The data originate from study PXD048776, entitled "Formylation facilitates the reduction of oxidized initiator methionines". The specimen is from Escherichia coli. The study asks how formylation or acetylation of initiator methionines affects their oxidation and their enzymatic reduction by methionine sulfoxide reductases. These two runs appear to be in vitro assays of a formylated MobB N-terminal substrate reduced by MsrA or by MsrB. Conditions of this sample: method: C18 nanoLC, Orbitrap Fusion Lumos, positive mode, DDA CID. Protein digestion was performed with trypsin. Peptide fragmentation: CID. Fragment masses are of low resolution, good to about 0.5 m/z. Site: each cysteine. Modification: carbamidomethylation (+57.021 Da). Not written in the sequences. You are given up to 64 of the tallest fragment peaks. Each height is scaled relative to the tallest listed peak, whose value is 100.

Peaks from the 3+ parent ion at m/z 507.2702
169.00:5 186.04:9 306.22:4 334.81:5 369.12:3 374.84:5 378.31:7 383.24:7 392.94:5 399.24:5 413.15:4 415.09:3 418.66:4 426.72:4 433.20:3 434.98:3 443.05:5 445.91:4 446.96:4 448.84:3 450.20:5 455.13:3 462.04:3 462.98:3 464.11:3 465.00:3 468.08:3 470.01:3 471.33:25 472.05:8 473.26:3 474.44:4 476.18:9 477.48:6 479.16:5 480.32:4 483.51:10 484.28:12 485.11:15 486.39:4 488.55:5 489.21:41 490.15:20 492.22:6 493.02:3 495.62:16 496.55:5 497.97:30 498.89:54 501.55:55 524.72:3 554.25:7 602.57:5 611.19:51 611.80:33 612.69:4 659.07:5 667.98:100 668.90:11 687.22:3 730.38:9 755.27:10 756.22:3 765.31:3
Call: ANINRPVSGPTHEK (99%)
Share of listed intensity explained: 41%; Protein match: Disulfide-bond oxidoreductase YghU (yghU, Q46845); Position in protein: 23-36; Taxon: Escherichia coli; Cleavage: one end was not made by the enzyme; Order taken from the database: N4-R5, P6-V7, S8-G9, P10-K14
Fragment annotation: 611.19 is y_5, 755.27 is y_7, 476.18 is y_9²⁺, 611.80 is y_11²⁺, 667.98 is y_12²⁺, 483.51 is y_13³⁺, 186.04 is b_2, 765.31 is b_7, 455.13 is b_9²⁺, 169.00 is b_2-NH3, 501.55 is precursor-H2O³⁺, 756.22 is y_7 M+1